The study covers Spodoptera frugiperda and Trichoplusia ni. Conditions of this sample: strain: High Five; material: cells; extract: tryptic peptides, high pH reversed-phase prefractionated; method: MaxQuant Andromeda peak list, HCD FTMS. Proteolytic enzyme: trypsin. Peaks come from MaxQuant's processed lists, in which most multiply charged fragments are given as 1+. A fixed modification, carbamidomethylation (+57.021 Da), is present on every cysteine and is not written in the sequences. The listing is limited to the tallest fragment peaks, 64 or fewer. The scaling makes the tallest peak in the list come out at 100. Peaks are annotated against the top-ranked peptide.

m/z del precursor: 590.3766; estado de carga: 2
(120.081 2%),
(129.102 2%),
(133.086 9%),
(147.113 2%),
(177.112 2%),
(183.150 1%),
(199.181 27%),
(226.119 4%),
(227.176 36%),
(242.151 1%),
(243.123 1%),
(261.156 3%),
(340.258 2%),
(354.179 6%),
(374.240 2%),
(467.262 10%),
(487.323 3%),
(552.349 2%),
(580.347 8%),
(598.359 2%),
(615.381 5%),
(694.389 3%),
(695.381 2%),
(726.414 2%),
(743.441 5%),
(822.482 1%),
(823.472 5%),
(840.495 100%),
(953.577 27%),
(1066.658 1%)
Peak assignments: 147.113 -> y1 +K; 261.156 -> y2 +N; 374.240 -> y3 +L; 487.323 -> y4 +L; 615.381 -> y5 +Q; 743.441 -> y6 +Q; 840.495 -> y7 +P; 953.577 -> y8 +L; 1066.658 -> y9 +L; 227.176 -> b2 +LL; 340.258 -> b3 +L; 129.102 -> y1-H2O; 598.359 -> y5-NH3; 726.414 -> y6-NH3; 823.472 -> y7-NH3; 199.181 -> a2; 226.119 -> internal PQ; 242.151 -> internal QL; 354.179 -> internal PQQ; 467.262 -> internal LPQQ; 580.347 -> internal PQQLL; 694.389 -> internal PQQLLN
Top hit: LLLPQQLLNK - secure
Monoisotopic mass: 1178.7387 Da | Share of listed intensity explained: 93% | Cleavages seen: 9 of 9 | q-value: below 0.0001 | From protein: Sarcolemmal membrane-associated protein isoform X1 (LOC113498501, A0A7E5W147) | Protein positions: 394-403